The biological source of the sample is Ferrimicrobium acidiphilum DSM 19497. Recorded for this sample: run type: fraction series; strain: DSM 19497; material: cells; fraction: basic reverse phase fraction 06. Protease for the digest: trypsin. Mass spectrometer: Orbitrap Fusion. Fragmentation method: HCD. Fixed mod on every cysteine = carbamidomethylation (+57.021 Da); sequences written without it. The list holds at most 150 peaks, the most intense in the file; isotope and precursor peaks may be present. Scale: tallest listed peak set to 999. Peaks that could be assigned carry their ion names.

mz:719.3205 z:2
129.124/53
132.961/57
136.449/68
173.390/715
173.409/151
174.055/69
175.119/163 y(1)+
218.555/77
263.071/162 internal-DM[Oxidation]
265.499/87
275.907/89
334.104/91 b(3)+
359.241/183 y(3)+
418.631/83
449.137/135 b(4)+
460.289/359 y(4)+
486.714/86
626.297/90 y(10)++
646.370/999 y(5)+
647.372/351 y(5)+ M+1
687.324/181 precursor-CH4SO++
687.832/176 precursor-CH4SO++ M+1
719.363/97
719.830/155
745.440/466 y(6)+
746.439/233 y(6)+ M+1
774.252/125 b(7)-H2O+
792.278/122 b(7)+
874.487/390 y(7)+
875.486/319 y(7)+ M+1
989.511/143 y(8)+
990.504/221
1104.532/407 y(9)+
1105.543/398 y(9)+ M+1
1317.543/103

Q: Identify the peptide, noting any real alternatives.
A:
#1 ADM[Oxidation]DDEVWTAIR: 0.99

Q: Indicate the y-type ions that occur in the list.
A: y1, y3, y4, y5, y6, y7, y8, y9 and y10.